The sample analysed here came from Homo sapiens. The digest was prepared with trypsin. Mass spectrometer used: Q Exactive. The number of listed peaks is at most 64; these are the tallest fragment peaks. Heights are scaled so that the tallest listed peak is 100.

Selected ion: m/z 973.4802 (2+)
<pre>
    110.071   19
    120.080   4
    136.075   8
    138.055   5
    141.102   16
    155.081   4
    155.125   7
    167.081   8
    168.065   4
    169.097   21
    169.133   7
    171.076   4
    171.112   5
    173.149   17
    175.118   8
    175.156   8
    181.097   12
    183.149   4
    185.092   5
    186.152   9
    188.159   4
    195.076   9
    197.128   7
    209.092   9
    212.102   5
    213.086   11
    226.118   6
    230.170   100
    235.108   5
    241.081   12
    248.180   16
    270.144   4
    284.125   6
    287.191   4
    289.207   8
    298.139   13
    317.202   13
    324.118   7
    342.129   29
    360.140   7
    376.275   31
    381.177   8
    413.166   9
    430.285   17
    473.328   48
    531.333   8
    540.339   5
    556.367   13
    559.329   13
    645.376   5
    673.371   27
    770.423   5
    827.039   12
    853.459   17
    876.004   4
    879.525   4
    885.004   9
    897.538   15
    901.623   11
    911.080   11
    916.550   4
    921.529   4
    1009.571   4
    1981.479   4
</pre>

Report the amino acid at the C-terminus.
Lysine, symbol K.

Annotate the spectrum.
[(376.28, "y1 +K[+229.1629]"), (473.33, "y2 +P"), (317.20, "b1 +[+229.1629]-S"), (430.29, "b2 +L"), (559.33, "b3 +E"), (673.37, "b4 +N"), (770.42, "b5 +P"), (556.37, "y3-H3PO4"), (897.54, "y6-H3PO4"), (853.46, "b6-H3PO4"), (289.21, "a1"), (531.33, "a3"), (645.38, "a4"), (120.08, "immonium F"), (230.17, "tag ion")]

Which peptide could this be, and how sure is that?
[+229.1629]-SLENPT[+79.9663]PPFT[+79.9663]PK[+229.1629]
P(correct): 99%

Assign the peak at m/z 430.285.
m/z 430.285 corresponds to b2, i.e. the first 2 residues (SL), charge 1+.

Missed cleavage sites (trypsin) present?
No.

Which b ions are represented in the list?
b1, b2, b3, b4 and b5.

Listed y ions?
y1 and y2.